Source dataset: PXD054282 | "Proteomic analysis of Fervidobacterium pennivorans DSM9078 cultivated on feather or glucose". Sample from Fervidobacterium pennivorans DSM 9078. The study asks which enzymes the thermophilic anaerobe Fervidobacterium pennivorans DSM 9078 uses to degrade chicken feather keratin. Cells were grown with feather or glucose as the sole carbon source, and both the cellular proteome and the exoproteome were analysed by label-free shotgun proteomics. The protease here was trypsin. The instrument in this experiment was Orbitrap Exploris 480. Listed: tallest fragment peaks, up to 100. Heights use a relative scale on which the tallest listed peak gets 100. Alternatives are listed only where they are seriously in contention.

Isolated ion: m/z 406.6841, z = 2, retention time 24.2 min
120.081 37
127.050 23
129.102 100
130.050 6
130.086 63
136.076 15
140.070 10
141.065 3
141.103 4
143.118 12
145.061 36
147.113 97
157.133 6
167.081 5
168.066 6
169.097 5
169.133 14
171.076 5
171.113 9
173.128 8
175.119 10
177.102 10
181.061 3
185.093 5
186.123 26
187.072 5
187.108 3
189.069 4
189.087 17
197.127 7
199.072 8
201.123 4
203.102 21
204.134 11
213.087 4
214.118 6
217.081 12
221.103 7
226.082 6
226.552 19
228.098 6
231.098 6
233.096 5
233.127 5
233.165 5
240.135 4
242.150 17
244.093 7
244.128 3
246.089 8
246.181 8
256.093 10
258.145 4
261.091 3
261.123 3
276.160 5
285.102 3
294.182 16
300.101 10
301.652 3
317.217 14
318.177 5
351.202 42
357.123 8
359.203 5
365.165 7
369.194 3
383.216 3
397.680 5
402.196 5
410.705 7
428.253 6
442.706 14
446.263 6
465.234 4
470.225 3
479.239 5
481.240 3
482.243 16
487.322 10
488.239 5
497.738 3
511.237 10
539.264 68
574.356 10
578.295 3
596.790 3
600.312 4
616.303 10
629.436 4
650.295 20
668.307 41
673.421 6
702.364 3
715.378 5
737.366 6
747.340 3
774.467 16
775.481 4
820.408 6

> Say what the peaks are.
120.081 = imm(F) | 127.050 = b2-H2O | 129.102 = y1-H2O | 130.086 = y1-NH3 | 145.061 = b2 | 147.113 = y1 | 246.089 = internal GMG | 256.093 = b3-H2O | 294.182 = y2 | 351.202 = y3 | 397.680 = p-H2O^2 | 482.243 = y4 | 539.264 = y5 | 650.295 = y6-H2O | 668.307 = y6

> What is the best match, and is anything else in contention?
1) GSEGMGFK | confident

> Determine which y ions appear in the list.
y1, y2, y3, y4, y5 and y6.

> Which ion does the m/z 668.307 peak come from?
m/z 668.307 is identified as y6, representing the last 6 residues (EGMGFK), charge 1+.

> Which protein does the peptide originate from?
Acyl-CoA dehydrogenase (Ferpe_1160, H9UCL6), residues 226 to 233.

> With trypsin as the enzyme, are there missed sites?
None were missed.